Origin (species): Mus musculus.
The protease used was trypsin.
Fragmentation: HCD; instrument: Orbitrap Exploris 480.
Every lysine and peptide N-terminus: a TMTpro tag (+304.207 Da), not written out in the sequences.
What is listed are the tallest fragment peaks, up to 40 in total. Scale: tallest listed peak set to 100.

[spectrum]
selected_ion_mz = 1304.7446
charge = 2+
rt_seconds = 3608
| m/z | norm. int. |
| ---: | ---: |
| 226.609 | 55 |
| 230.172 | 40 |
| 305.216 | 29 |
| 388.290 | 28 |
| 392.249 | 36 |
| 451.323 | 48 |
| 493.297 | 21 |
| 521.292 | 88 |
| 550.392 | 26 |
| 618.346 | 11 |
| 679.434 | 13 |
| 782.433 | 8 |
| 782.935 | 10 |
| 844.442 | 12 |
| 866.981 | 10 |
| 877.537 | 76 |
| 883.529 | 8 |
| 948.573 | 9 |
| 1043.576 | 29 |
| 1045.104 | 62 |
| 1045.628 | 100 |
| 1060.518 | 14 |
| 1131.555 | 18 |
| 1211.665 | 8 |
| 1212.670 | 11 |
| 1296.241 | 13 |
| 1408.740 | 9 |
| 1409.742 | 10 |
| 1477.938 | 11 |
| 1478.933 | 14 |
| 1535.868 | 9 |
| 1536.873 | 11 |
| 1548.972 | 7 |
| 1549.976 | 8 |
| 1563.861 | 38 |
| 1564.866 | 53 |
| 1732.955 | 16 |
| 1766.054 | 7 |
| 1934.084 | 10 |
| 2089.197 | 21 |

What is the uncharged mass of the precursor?
(m/z − 1.00728) × 2 = 2607.475 Da.

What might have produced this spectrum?
SEPPESEAKPAPTEVK - 0.99

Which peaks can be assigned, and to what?
| m/z | ion |
|---|---|
| 305.216 | intact tag |
| 392.249 | b1 |
| 451.323 | y1 |
| 493.297 | a2 |
| 521.292 | b2 |
| 550.392 | y2 |
| 618.346 | b3 |
| 679.434 | y3 |
| 782.433 | b9^2 |
| 782.935 | b9^2 13C |
| 844.442 | b5 |
| 877.537 | y5 |
| 948.573 | y6 |
| 1045.628 | y7 |
| 1060.518 | b7 |
| 1131.555 | b8 |
| 1296.241 | parent-NH3^2 |
| 1477.938 | y8 |
| 1478.933 | y8 13C |
| 1535.868 | a9 |
| 1536.873 | a9 13C |
| 1548.972 | y9 |
| 1549.976 | y9 13C |
| 1563.861 | b9 |
| 1564.866 | b9 13C |

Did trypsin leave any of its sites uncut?
None present.

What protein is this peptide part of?
Neural cell adhesion molecule 1 (Ncam1, P13595), residues 1084 to 1099.